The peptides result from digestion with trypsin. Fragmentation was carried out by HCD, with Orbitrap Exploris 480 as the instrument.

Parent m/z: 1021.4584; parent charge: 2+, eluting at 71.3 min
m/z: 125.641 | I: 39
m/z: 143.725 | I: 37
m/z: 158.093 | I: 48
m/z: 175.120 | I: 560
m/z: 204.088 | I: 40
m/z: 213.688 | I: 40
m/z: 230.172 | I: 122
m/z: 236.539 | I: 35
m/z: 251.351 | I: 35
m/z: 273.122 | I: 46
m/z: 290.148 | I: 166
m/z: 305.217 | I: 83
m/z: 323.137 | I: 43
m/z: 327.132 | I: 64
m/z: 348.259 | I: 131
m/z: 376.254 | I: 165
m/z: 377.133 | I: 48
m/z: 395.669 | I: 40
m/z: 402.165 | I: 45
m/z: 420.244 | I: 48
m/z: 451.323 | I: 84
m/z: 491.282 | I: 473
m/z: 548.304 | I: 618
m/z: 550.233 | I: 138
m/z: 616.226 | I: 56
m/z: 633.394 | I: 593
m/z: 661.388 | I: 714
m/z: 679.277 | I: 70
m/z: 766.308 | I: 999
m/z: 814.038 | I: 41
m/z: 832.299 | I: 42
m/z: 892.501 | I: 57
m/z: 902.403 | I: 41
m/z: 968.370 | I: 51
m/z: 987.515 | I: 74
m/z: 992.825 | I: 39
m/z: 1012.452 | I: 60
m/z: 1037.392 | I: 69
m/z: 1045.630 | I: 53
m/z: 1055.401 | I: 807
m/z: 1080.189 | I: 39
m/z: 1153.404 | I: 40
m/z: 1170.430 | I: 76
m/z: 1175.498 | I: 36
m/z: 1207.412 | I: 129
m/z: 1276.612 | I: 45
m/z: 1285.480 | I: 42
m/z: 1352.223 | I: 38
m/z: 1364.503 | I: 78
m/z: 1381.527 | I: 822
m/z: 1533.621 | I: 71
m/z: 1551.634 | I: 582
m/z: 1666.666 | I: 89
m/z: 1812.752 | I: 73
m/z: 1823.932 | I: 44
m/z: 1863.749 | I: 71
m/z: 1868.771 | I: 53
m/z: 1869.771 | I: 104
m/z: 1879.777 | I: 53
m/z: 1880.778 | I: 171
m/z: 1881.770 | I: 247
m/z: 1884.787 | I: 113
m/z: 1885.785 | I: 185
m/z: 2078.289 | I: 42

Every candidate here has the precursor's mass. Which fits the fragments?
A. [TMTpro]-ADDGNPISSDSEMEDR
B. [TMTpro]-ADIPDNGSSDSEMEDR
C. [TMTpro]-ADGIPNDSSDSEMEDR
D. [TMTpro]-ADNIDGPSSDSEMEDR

C, i.e. [TMTpro]-ADGIPNDSSDSEMEDR. Matching the b and y ions to the spectrum gives 13 for A, 13 for B, 17 for C and 13 for D.

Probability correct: 99%
Interpreted peaks: y1-NH3 158.093, y1 175.120, y2-NH3 273.122, y2 290.148, cleaved tag 305.217, internal PND 327.132, a1 348.259, b1 376.254, internal SSDS 377.133, y3-NH3 402.165, b2 491.282, b3 548.304, y4 550.233, internal PNDSSD 616.226, a4 633.394, b4 661.388, y5 679.277, y6 766.308, y8 968.370, b7 987.515, precursor-H2O^2 1012.452, y9-H2O 1037.392, y9 1055.401, y10-NH3 1153.404, y10 1170.430, b10 1276.612, y12-NH3 1364.503, y12 1381.527, y14-H2O 1533.621, y14 1551.634, y15 1666.666